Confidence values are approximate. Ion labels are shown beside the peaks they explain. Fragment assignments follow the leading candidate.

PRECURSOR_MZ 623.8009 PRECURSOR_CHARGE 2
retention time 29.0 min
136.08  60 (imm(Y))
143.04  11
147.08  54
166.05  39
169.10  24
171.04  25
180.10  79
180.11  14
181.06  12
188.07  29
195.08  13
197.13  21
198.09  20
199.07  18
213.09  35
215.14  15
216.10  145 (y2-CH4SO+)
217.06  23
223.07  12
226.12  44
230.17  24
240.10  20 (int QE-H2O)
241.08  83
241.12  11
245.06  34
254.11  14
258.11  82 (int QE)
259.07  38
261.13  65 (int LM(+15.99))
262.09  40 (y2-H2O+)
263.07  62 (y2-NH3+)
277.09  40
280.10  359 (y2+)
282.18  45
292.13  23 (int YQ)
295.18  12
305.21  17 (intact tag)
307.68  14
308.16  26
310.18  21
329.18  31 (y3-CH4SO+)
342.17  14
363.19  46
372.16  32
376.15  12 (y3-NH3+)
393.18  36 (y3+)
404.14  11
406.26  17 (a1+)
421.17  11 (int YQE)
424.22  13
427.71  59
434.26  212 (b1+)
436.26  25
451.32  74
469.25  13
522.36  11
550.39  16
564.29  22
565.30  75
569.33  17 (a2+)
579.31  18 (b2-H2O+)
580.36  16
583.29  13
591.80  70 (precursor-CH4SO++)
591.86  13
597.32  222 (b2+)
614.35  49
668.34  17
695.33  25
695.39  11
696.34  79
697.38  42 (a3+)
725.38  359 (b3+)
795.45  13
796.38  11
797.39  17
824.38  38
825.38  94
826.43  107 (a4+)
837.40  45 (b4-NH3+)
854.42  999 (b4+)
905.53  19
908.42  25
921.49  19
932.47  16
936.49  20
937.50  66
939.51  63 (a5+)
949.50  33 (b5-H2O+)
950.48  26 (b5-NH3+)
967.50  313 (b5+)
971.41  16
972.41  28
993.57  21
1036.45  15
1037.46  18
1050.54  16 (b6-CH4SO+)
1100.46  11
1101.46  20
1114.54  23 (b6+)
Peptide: (+304.21)-EYQELM(+15.99)N
How sure: 99%
Modified residues: a TMTpro tag on the N-terminus and oxidation on M6
Molecular formula: C47[13C]7H84N10[15N]2O19S
Precursor error: +0.0 ppm
Matched intensity: 64%
Precursor neutral mass: 1245.587 Da
Termini: one end was not made by the enzyme
Order not fixed by the main ion series: none

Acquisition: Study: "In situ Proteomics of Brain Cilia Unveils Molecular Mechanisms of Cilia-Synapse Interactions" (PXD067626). The specimen is from Mus musculus. Sample details: extract: streptavidin-enriched biotinylated proteins; fraction: fraction 1. Cleavage enzyme: trypsin. Peptide fragmentation: HCD.